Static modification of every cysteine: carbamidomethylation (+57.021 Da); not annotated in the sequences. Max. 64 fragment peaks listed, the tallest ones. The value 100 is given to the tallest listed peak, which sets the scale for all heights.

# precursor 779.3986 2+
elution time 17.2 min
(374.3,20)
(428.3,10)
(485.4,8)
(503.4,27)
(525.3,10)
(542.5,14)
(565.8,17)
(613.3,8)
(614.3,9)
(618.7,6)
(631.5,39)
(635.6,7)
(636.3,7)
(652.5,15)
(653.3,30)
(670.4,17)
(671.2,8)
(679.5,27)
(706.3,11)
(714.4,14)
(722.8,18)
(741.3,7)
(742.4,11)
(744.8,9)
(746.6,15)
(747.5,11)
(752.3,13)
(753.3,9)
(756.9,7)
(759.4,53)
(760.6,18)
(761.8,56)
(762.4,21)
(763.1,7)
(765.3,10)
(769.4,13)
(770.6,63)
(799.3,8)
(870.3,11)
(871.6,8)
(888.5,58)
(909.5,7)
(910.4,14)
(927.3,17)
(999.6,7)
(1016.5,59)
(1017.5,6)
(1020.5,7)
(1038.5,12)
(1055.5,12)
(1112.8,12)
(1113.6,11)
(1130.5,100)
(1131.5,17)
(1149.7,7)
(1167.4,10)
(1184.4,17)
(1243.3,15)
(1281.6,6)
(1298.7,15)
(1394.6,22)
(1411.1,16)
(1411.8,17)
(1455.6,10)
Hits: {"LSNLNQEQQENIK": "near certain, 99%"}
Mass error: +2.1 ppm | Matched intensity: 70% | Bonds covered: 11 of 12 | Stretches of unproven order: N3-L4
Explained peaks: y3 = 374.3 | b4 = 428.3 | y4 = 503.4 | b5-NH3 = 525.3 | b5 = 542.5 | y9++ = 565.8 | y5-H2O or y10-H2O++ = 613.3 | y5-NH3 = 614.3 | y5 = 631.5 | b6-H2O = 652.5 | b6-NH3 = 653.3 | b6 = 670.4 | b6 isotope = 671.2 | y11++ = 679.5 | y12++ = 722.8 | y6-H2O = 741.3 | y6-NH3 = 742.4 | y6 = 759.4 | y6 isotope = 760.6 | precursor-H2O++ = 770.6 | b7 = 799.3 | y7-NH3 = 871.6 | y7 = 888.5 | b8-H2O = 909.5 | b8-NH3 = 910.4 | y8-NH3 = 999.6 | y8 = 1016.5 | y8 isotope = 1017.5 | b9-NH3 = 1038.5 | b9 = 1055.5 | y9 = 1130.5 | y9 isotope = 1131.5 | b10 = 1184.4 | b11-NH3 = 1281.6 | b11 = 1298.7 | b12-NH3 = 1394.6 | b12 = 1411.8

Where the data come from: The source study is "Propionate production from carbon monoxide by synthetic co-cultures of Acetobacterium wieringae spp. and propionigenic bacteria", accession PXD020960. Species listed for the study: Acetobacterium wieringae and Anaerotignum neopropionicum DSM 3847. Sample conditions: strain: Acetobacterium wieringae strain JM + Anaerotignum neopropionicum DSM 3847; material: cell pellet; treatment: carbon monoxide with 20 mM acetate; medium: basal medium with 1 mM formate, 0.1 g/L yeast extract, 20 mM acetate, CO/N2/CO2 (50:30:20) headspace; time: day 15; extract: SDS lysate, in-gel trypsin digest; fraction: gel slice 1. The protease here was trypsin. Instrument used: LTQ Orbitrap. Fragmentation used: CID. Expect fragment mass errors of up to 0.5 m/z.